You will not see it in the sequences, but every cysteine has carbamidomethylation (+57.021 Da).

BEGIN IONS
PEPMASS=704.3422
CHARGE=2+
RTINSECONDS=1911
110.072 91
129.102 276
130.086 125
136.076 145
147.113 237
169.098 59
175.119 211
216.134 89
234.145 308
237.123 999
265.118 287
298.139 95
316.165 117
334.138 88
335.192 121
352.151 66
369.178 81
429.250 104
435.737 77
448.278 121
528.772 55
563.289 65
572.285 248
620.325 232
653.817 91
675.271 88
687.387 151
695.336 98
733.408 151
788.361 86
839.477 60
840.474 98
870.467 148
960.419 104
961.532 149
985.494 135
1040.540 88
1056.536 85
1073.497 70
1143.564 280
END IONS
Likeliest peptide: TYSADHLGDLTSK (very strong, 99%)
Calculated mass: 1406.6678 Da
Cleavages seen: 11 of 12
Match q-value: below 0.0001
Source protein: SNF2/helicase domain protein (MXAN_2859, Q1D8F3)
Organism: Myxococcus xanthus
Residues whose order the peaks leave open: G8-D9
Labelled peaks:
mz,ion
110.072,imm(H)
129.102,y1-H2O
130.086,y1-NH3
136.076,imm(Y)
147.113,y1
216.134,y2-H2O
234.145,y2
237.123,a2
265.118,b2
334.138,b3-H2O
335.192,y3
352.151,b3
435.737,y8^2
448.278,y4
528.772,y10^2
572.285,y11^2
620.325,y6
653.817,y12^2
675.271,b6
695.336,precursor-H2O^2
733.408,y7
788.361,b7
870.467,y8
985.494,y9
1056.536,y10
1073.497,b10
1143.564,y11

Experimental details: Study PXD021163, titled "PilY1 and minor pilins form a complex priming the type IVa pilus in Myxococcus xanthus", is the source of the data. Organism(s): Myxococcus xanthus DK 1622. Experimental condition: strain: DK1622 derivative. Peptides were produced with trypsin as the protease. Analysis was carried out on Q Exactive.